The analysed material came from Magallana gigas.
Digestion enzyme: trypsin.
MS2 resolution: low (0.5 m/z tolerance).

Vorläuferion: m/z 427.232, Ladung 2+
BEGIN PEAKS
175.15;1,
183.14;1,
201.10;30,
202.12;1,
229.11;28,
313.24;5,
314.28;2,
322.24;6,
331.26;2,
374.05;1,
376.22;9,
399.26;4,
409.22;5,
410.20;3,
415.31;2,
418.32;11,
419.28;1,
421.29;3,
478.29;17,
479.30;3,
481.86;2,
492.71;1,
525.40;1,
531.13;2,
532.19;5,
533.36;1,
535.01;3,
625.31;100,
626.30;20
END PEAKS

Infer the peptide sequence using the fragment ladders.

The precursor has m/z 427.232 and charge 2+, which gives a neutral mass of 852.449 Da.

The y series is read from the C-terminus and starts from water plus a proton (19.018):
y1 175.15: +156.13 = R
y2 322.24: +147.09 = F
y3 421.29: +99.05 = V
y4 478.29: +57.00 = G
y5 625.31: +147.02 = F
Subtracting the last y ion from MH+: 228.15 = a gap consistent with D + L/I, or E + V, or M + P, or N + N

b ions in order from the N-terminus, measured from a proton (1.007):
b2 229.11: +228.10 = a gap consistent with D + L/I, or E + V, or M + P, or N + N
b3 376.22: +147.11 = F
b(n) 532.19: +155.97 = a gap consistent with R, or G + V
Last b ion to whole peptide (MH+, less water): 303.26 = a gap consistent with F + R, or M(+15.99) + R

These singly charged ions give only part of the sequence: [gap 228.10]FGVFR.

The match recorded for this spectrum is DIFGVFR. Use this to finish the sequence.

The gap of 228.10 is DI, calculated 228.111.
The whole peptide comes to 852.449 Da, against 852.449 measured.

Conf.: 99%
Identified fragments: 175.15 -> y1, 201.10 -> a2, 229.11 -> b2, 313.24 -> y5(2+), 322.24 -> y2, 376.22 -> b3, 418.32 -> precursor-H2O(2+), 421.29 -> y3, 478.29 -> y4, 479.30 -> y4+i, 532.19 -> b5, 533.36 -> b5+i, 625.31 -> y5, 626.30 -> y5+i